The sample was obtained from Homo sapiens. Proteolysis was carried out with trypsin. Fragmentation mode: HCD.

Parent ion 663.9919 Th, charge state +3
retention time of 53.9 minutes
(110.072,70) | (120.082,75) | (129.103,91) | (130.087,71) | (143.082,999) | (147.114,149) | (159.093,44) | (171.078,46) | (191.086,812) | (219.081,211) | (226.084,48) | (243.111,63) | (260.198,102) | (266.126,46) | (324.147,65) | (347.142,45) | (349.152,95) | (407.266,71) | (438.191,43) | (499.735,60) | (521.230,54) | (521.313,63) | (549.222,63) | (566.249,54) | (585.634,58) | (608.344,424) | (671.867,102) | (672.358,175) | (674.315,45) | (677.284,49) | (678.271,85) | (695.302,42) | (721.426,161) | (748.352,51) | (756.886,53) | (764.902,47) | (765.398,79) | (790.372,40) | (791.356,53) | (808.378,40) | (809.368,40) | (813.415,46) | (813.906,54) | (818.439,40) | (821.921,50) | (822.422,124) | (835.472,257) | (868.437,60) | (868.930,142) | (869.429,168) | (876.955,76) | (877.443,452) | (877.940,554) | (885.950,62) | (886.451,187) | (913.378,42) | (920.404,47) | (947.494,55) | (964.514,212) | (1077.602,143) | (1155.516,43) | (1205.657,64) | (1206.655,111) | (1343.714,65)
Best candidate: SMQNWHQ(deam)LENLSNFIK (55%); SMQN(deam)WHQLENLSNFIK (45%)
Protein: Calponin-2 (CNN2, Q99439) | Measured neutral mass: 1988.954 Da
Peak annotations for the first candidate: y1 (147.114), y2 (260.198), y3 (407.266), y4 (521.313), y5 (608.344), y6 (721.426), y7 (835.472), y8 (964.514), y9 (1077.602), y10 (1206.655), y11 (1343.714), y11++ (672.358), y12++ (765.398), y13++ (822.422), y14++ (886.451), b2 (219.081), b3 (347.142), b7 (913.378), y1-H2O (129.103), y1-NH3 (130.087), y7-NH3 (818.439), y8-NH3 (947.494), y12-NH3++ (756.886), y13-H2O++ (813.415), y13-NH3++ (813.906), y14-H2O++ (877.443), y14-NH3++ (877.940), a2 (191.086), int. QN (243.111), int. WH (324.147), int. SNF (349.152), int. NWH (438.191), int. QNWH (566.249), imm. H (110.072), imm. F (120.082), imm. W (159.093)